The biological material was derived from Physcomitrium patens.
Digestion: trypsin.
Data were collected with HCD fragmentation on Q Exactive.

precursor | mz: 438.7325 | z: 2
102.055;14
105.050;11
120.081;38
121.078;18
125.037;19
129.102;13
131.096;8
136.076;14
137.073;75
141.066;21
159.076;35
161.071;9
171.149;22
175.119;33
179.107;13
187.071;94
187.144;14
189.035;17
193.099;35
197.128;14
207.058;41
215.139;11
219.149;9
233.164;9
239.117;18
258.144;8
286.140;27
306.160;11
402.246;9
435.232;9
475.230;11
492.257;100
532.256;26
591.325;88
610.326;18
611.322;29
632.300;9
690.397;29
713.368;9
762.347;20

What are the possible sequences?
GEVVGPYR
Reliability: firm, 99%

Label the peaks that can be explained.
102.055 (imm. E), 136.076 (imm. Y), 159.076 (a_2), 175.119 (y_1), 187.071 (b_2), 258.144 (a_3), 286.140 (b_3), 435.232 (y_3), 475.230 (y_4-NH3), 492.257 (y_4), 591.325 (y_5), 690.397 (y_6)

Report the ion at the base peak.
m/z 492.257 is identified as y_4, representing the last 4 residues (GPYR), charge 1+.

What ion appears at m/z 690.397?
m/z: 690.397 | Ion: y_6 | Description: the last 6 residues (VVGPYR), charge 1+

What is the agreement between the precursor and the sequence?
The mass error is +0.4 ppm, as the calculated m/z is 438.7323.